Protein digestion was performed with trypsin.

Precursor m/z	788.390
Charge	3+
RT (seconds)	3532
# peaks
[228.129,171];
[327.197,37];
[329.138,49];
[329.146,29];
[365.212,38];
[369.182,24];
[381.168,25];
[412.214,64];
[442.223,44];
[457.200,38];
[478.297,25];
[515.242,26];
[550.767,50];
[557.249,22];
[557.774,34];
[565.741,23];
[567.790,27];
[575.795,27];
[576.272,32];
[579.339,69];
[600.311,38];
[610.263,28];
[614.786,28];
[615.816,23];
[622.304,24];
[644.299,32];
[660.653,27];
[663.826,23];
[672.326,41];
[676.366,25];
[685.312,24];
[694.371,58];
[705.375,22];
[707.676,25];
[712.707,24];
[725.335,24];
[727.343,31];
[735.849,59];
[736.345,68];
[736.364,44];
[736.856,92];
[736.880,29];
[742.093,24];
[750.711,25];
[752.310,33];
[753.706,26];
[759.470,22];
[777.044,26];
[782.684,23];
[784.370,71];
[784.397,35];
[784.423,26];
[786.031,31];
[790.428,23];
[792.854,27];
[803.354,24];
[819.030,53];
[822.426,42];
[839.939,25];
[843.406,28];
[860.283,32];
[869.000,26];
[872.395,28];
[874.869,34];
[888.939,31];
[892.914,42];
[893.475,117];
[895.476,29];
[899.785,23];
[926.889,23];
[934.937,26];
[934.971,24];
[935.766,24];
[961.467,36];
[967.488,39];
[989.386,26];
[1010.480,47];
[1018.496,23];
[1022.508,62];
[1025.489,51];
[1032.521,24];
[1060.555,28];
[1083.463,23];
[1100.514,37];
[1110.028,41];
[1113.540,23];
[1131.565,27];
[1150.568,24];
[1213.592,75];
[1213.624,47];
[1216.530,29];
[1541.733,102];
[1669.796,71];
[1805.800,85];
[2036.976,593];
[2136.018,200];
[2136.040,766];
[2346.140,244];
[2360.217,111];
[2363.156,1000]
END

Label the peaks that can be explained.
365.212,y3
478.297,y4
579.339,y5
694.371,y6
822.426,y7
893.475,y8
1022.508,y9
1150.568,y10
575.795,y10^2+
2036.976,y19
2136.040,y20
228.129,b2
327.197,b3
1100.514,b11
1213.592,b12
1541.733,b15
1669.796,b16
676.366,y6-H2O
1010.480,y19-NH3^2+
2363.156,parent
442.223,ALQE internal
457.200,QEAQ internal

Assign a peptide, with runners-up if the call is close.
1. NIVNGTSVEDALQEAQDTLAFK (confidence 99%)